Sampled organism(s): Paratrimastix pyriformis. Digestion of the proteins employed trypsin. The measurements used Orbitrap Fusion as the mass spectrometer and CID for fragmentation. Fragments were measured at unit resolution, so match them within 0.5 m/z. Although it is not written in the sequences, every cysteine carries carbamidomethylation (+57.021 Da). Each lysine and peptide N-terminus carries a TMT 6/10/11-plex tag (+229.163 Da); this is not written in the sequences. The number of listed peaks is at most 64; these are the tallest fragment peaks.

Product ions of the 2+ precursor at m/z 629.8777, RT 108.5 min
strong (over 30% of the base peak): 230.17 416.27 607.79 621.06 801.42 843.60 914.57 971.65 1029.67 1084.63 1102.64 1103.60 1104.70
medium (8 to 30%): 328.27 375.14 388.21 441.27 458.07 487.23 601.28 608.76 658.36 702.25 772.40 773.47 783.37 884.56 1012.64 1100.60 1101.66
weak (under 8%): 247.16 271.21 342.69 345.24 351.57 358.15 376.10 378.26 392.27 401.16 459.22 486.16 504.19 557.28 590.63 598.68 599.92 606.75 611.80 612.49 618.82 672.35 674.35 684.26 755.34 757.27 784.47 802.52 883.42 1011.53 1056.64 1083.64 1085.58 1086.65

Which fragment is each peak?
y3 +GLR (345.24); y5 +VL (557.28); y6 +T (658.36); y7 +N (772.40); y8 +A (843.60); b1 +W (416.27); b2 +A (487.23); b3 +N (601.28); b4 +T (702.25); b5 +V (801.42); b6 +L (914.57); b7 +G (971.65); b8 +L (1084.63); y2-NH3 (271.21); y3-NH3 (328.27); y4-NH3 (441.27); y7-NH3 (755.34); b4-H2O (684.26); b5-H2O (783.37); a1 (388.21); a4 (674.35); a8 (1056.64); parent-H2O++ (621.06); y7 iso1 (773.47); b5 iso1 (802.52); b8 iso1 (1085.58)

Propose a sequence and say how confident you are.
1. WANTVLGLR	almost certain

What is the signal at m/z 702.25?
The ion b4 accounts for m/z 702.25: the first 4 residues (WANT), charge 1+.

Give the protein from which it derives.
COP9 signalosome complex subunit 2 (PAPYR_6561, A0ABQ8UHK6), residues 584 to 592.

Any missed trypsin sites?
No missed cleavages.

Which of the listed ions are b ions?
b1, b2, b3, b4, b5, b6, b7 and b8.